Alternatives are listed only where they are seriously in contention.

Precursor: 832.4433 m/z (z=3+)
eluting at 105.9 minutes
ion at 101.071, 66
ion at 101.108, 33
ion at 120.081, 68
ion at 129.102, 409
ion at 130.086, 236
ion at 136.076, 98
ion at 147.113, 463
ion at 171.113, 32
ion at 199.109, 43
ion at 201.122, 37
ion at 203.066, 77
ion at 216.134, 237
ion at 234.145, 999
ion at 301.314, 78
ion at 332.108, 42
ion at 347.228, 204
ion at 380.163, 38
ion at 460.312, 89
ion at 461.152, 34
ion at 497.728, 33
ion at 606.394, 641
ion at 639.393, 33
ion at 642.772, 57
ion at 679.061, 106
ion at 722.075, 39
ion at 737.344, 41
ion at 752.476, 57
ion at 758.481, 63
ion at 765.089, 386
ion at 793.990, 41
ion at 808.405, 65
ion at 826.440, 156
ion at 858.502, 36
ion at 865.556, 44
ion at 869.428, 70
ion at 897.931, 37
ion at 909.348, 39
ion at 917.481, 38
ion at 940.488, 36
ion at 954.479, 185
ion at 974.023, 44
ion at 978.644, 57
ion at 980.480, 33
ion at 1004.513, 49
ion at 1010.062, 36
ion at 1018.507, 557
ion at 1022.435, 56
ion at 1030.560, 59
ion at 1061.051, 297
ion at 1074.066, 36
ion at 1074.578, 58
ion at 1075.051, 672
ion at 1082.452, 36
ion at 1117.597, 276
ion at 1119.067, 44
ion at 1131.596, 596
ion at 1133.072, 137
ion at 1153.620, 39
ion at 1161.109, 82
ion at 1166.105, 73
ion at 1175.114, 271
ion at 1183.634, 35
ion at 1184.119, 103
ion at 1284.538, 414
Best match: SDEEYRELFDLALRGLQLLSK
Estimated confidence: 0.99
Chemical formula: C111H179N29O36
Calculated mass: 2494.3068 Da
Matched intensity: 79%
Bonds covered: 14 of 20
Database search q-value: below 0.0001
Protein match: Cytoplasmic FMR1-interacting protein 2 (Cyfip2, Q5SQX6)
Residues: 382-402
Organism: Mus musculus
Order not fixed by the main ion series: S1-D2, Y5-R6, F9-D10, L11-R14
Peaks accounted for:
147.113	y1+ +K
234.145	y2+ +S
347.228	y3+ +L
460.312	y4+ +L
758.481	y7+ +GLQ
606.394	y11++
793.990	y14++ +LFD
858.502	y15++ +E
722.075	y18+++ +EYR
765.089	y19+++ +E
203.066	b2+ +SD
332.108	b3+ +E
461.152	b4+ +E
909.348	b7+ +YRE
1022.435	b8+ +L
1284.538	b10+ +FD
642.772	b10++
869.428	b14++
897.931	b15++ +G
954.479	b16++ +L
1018.507	b17++ +Q
1075.051	b18++ +L
1131.596	b19++ +L
1175.114	b20++ +S
129.102	y1-H2O+
130.086	y1-NH3+
216.134	y2-H2O+
1166.105	b20-H2O++
826.440	prec-H2O+++
171.113	internal GL
201.122	internal LS
101.071	Imm-Q
101.108	Imm-K
120.081	Imm-F
136.076	Imm-Y

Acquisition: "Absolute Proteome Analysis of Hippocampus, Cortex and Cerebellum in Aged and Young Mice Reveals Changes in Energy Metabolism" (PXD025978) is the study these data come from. Source organism: Mus musculus. Recorded for this sample: strain: C57BL/10J; extract: SDS lysate, MED FASP LysC and trypsin digest. Protein cleavage by trypsin. Fragmentation: HCD; instrument: Q Exactive HF.